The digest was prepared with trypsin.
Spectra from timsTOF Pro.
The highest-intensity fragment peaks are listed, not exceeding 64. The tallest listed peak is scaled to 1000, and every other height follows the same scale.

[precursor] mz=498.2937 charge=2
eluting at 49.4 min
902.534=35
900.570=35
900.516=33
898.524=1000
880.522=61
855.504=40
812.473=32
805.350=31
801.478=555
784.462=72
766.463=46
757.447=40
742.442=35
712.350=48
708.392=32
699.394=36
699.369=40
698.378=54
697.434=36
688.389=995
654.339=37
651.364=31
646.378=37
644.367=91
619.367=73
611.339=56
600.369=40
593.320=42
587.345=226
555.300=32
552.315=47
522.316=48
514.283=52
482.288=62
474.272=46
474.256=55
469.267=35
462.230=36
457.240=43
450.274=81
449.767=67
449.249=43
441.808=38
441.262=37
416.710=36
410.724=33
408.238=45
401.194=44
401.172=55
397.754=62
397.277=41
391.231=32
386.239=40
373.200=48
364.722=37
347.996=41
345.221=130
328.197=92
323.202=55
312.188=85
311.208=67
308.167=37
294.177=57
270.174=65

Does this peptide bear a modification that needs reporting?
Modifications to report: none.

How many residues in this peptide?
Number of residues: 9.

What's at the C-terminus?
Arginine, i.e. R.

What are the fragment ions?
294.177  y5^2+
312.188  int PLT
328.197  y3-NH3
345.221  y3
391.231  b4-H2O
441.262  y8-NH3^2+
449.767  y8^2+
457.240  y4-NH3
474.272  y4
522.316  b5
587.345  y5
651.364  b6
688.389  y6
708.392  b7
784.462  y7-NH3
801.478  y7
880.522  y8-H2O
898.524  y8

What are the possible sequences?
PPLTLEGIR
ID confidence: 99%

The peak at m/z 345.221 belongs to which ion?
The ion y3 gives the peak at m/z 345.221; it corresponds to the last 3 residues (GIR), charge 1+.

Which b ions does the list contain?
b5, b6 and b7.